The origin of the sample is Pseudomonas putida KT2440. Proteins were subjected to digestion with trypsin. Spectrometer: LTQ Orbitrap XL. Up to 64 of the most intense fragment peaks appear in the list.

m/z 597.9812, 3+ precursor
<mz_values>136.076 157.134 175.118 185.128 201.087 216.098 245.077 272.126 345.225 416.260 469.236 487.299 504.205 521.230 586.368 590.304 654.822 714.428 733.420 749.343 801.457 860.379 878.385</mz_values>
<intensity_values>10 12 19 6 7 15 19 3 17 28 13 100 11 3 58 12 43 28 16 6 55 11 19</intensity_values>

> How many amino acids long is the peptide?
17 residues in total.

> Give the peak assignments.
immonium Y 136.08
int AI-CO 157.13
y1 175.12
int AI 185.13
int SQ 216.10
int DE 245.08
y3 345.23
y4 416.26
y5 487.30
b5-NH3 504.21
b5 521.23
y6 586.37
y7 714.43
b7 749.34
y8 801.46
b8-H2O 860.38
b8 878.39

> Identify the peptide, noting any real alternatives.
QASYAIDELSQVAAGLR 0.99

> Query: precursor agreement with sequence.
Calculation gives m/z 597.9794, hence an error of +3.1 ppm.

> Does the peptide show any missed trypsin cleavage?
None present.